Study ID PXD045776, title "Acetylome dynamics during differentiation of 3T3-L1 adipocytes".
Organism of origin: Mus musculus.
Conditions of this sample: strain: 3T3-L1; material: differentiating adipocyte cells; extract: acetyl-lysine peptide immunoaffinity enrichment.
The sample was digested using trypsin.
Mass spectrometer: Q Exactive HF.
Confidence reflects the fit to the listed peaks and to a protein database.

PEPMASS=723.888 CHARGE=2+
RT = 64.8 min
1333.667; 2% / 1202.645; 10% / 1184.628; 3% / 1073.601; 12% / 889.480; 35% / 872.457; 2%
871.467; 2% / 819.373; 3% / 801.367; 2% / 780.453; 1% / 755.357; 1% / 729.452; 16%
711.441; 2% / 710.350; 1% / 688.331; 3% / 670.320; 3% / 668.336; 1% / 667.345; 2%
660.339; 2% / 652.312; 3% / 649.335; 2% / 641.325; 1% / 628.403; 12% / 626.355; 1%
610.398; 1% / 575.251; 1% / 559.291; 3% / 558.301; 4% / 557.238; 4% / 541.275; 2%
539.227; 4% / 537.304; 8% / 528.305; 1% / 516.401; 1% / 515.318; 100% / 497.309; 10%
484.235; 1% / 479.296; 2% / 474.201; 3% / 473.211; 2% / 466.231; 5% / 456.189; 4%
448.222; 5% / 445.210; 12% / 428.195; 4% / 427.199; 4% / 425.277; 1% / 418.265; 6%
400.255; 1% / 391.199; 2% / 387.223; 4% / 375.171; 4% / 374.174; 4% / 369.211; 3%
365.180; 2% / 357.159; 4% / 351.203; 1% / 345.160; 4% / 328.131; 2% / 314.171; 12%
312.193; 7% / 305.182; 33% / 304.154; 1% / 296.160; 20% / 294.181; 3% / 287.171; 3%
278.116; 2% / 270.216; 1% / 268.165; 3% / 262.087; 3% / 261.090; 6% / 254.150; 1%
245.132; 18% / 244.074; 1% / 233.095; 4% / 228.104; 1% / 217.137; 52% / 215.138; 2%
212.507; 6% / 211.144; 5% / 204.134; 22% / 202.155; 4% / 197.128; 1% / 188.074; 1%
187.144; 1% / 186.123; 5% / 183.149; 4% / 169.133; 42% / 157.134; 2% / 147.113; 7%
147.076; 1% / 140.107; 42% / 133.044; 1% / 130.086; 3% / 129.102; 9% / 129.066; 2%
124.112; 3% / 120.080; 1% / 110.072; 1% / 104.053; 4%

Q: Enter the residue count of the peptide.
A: 12 residues in total.

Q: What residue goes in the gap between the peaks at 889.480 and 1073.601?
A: Gap of 184.121 observed, consistent with residue mass 184.121 for lysine (K) with propionylation.

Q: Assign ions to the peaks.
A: 147.11 y1 +K, 204.13 y2 +G, 305.18 y3 +T, 418.27 y4 +L, 515.32 y5 +P, 628.40 y6 +L, 729.45 y7 +T, 889.48 y8 +C(cam), 1073.60 y9 +K(prop), 537.30 y9++, 1202.65 y10 +E, 667.35 y11++ +M, 245.13 b2 +IM, 374.17 b3 +E, 558.30 b4 +K(prop), 819.37 b6 +C(cam)T, 129.10 y1-H2O, 130.09 y1-NH3, 186.12 y2-H2O, 287.17 y3-H2O, 400.26 y4-H2O, 497.31 y5-H2O, 711.44 y7-H2O, 871.47 y8-H2O, 872.46 y8-NH3, 528.31 y9-H2O++, 1184.63 y10-H2O, 801.37 b6-H2O, 217.14 a2, 183.15 internal LP-CO, 187.14 internal TL-CO, 197.13 internal TL-H2O, 211.14 internal LP, 215.14 internal TL, 233.10 internal ME-CO, 244.07 internal C(cam)T-H2O, 261.09 internal ME, 262.09 internal C(cam)T, 294.18 internal TLP-H2O, 296.16 internal EK(prop)-H2O, 312.19 internal TLP, 314.17 internal EK(prop), 345.16 internal K(prop)C(cam), 357.16 internal C(cam)TL-H2O, 369.21 internal PLTG, 375.17 internal C(cam)TL, 425.28 internal TLPL, 427.20 internal MEK(prop)-H2O, 445.21 internal MEK(prop), 456.19 internal EK(prop)C(cam)-H2O, 474.20 internal EK(prop)C(cam), 559.29 internal K(prop)C(cam)TL, 575.25 internal EK(prop)C(cam)T, 104.05 Imm-M, 133.04 Imm-C(cam)

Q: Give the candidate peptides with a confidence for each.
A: IMEK(prop)C(cam)TLPLTGK
Estimated probability: 90%
Runners-up: none found

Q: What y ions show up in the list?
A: y1, y2, y3, y4, y5, y6, y7, y8, y9, y10 and y11.

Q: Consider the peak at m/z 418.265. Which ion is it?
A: The peak at m/z 418.265 belongs to y4, i.e. the last 4 residues (LTGK), charge 1+.